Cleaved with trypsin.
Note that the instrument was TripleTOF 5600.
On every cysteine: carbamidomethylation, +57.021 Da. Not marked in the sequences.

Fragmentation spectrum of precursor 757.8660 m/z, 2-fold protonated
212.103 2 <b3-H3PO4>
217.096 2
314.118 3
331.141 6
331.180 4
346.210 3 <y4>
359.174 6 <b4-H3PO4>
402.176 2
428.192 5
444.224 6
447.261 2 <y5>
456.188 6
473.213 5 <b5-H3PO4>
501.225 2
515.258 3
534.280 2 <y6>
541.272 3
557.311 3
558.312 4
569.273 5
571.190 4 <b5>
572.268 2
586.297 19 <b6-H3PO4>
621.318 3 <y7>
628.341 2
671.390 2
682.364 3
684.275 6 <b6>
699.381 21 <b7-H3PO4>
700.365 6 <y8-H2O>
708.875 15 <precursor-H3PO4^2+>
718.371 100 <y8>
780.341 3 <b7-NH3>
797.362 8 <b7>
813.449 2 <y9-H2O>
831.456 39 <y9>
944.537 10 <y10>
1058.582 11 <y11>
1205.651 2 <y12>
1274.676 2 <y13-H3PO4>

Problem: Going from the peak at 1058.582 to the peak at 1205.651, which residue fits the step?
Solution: Measured gap 147.069 versus residue mass 147.068: a match to phenylalanine (F).

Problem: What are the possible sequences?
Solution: AAS(ph)FNIIPSSTGAAK
Certainty: 0.99

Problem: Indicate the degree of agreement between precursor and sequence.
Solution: Computed m/z 757.8662, giving -0.2 ppm error.

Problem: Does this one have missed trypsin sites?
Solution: Zero.

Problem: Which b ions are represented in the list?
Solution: b5, b6 and b7.